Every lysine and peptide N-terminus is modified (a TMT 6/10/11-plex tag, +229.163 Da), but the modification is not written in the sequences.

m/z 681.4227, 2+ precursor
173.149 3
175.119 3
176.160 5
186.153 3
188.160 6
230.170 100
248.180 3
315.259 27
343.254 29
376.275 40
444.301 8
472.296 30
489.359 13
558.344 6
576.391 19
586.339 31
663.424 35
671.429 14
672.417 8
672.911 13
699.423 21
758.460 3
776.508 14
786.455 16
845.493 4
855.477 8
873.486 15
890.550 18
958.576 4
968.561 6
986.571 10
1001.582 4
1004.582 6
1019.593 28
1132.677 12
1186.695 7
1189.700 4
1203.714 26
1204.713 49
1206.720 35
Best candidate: IENLSSLK - 0.99
Modifications: only the fixed ones
Calculated monoisotopic mass: 1360.8332 Da
Mass error: -1.7 ppm
Cleavages seen: 7 of 7
Protein: Dynein axonemal assembly factor 1 homolog (sds22, Q9U3W5)
Fragment annotation: 230.170 -> tag ion; 315.259 -> a1; 343.254 -> b1; 376.275 -> y1; 444.301 -> a2; 472.296 -> b2; 489.359 -> y2; 558.344 -> a3; 576.391 -> y3; 586.339 -> b3; 663.424 -> y4; 671.429 -> a4; 672.417 -> prec-18(2+); 672.911 -> prec-17(2+); 699.423 -> b4; 758.460 -> a5; 776.508 -> y5; 786.455 -> b5; 845.493 -> a6; 855.477 -> b6-18; 873.486 -> b6; 890.550 -> y6; 958.576 -> a7; 968.561 -> b7-18; 986.571 -> b7; 1001.582 -> y7-18; 1019.593 -> y7

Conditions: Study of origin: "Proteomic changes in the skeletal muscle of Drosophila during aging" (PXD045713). Sampled organism(s): Drosophila melanogaster. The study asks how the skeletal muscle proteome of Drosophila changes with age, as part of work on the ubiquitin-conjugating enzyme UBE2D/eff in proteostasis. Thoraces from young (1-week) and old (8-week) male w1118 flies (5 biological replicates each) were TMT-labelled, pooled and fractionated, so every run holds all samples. Recorded for this sample: run type: fraction series; strain: w1118; material: thorax (skeletal muscle), male; mixed conditions: age 1 week and 8 weeks; fraction: 1. The proteins were cleaved with trypsin. For these measurements the instrument was Orbitrap Fusion and fragmentation was done by HCD.